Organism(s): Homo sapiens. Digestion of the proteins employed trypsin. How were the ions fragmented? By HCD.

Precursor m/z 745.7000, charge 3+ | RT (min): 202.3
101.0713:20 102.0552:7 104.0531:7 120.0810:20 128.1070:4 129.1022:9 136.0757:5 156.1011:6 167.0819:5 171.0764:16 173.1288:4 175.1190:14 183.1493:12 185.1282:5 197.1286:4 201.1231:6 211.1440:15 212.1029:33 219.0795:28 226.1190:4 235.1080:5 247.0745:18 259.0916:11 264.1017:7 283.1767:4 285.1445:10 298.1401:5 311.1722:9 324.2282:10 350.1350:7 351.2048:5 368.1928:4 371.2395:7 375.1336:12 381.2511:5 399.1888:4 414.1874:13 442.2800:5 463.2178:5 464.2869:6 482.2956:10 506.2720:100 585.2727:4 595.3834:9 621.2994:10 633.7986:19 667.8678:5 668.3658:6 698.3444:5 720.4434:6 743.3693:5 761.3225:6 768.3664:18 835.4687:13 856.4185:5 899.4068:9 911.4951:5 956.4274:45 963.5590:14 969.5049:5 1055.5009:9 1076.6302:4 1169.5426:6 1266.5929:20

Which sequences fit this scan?
DMQPLLSALPNVGMFDPSFR - 99%

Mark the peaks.
101.0713 [Q immonium], 104.0531 [M immonium], 120.0810 [F immonium], 173.1288 [LS-CO internal], 175.1190 [y1], 183.1493 [PL-CO internal], 185.1282 [AL internal], 201.1231 [LS internal], 211.1440 [PL internal], 212.1029 [PN internal], 219.0795 [a2], 226.1190 [QP internal], 235.1080 [SF internal], 247.0745 [b2], 311.1722 [PNV internal], 324.2282 [PLL internal], 368.1928 [PNVG internal], 375.1336 [b3], 482.2956 [PLLSA internal], 506.2720 [y4], 585.2727 [b5], 595.3834 [PLLSAL internal], 621.2994 [y5], 633.7986 [y11++], 768.3664 [y6], 856.4185 [b8], 899.4068 [y7], 956.4274 [y8], 969.5049 [b9], 1055.5009 [y9], 1169.5426 [y10], 1266.5929 [y11]

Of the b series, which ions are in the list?
b2, b3, b5, b8 and b9.